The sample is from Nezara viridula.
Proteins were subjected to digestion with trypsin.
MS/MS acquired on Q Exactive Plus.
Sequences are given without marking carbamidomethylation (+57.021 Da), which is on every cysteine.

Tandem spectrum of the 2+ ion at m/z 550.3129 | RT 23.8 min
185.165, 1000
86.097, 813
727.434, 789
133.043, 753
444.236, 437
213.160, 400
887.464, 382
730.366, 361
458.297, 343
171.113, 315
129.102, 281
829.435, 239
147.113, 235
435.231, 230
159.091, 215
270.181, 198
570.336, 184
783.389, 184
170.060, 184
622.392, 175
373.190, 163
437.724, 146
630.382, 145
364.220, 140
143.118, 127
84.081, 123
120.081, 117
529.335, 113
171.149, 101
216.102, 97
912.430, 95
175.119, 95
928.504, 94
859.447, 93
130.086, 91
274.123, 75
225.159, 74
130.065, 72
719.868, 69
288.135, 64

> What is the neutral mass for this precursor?
Multiplying (m/z − 1.00728) by 2 gives a neutral mass of 1098.611 Da.

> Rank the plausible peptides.
VICPTAPTIK
Assignment confidence: high, 99%

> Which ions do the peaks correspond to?
immonium K-17 at 84.081; immonium L/I at 86.097; y1-18 at 129.102; y1-17 at 130.086; immonium C(cam) at 133.043; y1 at 147.113; a2 at 185.165; b2 at 213.160; internal-IC at 274.123; y7^2 at 364.220; b3 at 373.190; y8-18^2 at 435.231; y8^2 at 444.236; y4 at 458.297; y5 at 529.335; y6 at 630.382; y7 at 727.434; y8 at 887.464

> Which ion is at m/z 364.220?
The annotation at m/z 364.220 is y7^2, which stands for the last 7 residues (PTAPTIK), charge 2+.

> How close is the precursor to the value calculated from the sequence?
Calc. m/z 550.3126, error +0.5 ppm.

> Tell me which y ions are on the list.
y1, y4, y5, y6, y7 and y8.

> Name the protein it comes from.
palmitoyl-protein hydrolase (NEZAVI_LOCUS8235, A0A9P0HAY6), residues 45 to 54.